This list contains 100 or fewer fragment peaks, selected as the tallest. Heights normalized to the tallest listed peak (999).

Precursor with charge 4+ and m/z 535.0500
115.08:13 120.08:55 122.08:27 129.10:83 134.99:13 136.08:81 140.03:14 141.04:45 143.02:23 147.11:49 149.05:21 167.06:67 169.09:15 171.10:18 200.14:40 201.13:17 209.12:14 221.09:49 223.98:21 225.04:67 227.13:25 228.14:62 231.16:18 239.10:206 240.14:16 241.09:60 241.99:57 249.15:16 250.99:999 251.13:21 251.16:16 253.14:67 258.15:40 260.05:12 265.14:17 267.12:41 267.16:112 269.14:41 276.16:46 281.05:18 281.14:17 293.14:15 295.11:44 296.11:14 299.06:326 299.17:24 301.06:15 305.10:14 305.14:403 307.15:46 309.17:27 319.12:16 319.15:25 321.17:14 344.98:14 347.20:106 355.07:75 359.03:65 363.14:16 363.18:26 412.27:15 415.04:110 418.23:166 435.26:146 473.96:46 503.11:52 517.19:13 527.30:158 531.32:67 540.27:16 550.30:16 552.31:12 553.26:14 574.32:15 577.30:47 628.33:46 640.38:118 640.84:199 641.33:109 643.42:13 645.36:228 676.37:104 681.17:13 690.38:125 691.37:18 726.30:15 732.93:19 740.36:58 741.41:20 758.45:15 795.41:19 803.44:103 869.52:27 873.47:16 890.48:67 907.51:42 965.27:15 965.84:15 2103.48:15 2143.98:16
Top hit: GRVVDIYSKFDVINLAAEK (high)
Formula: C97H157N25O29; Precursor error: +6.1 ppm; Share of listed intensity explained: 29%; Source protein: 5'-AMP-activated protein kinase subunit gamma-1 (PRKAG1, P54619); Organism: Homo sapiens; Residues the ladder does not order: G1-V4, K9-D11
Annotated peaks: 120.08 (imm F); 129.10 (y1-H2O); 136.08 (imm Y); 147.11 (y1); 258.15 (y2-H2O); 276.16 (y2); 299.17 (internal-NLA); 347.20 (y3); 412.27 (b4); 418.23 (y4); 527.30 (b5); 531.32 (y5); 574.32 (b10-H2O++); 628.33 (y6-NH3); 640.38 (b6); 640.84 (b11++); 645.36 (y6); 690.38 (b12++); 758.45 (y7); 803.44 (b7); 890.48 (b8)

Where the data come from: Organism of origin: Homo sapiens. The protease here was trypsin. The peptide ions were fragmented by HCD.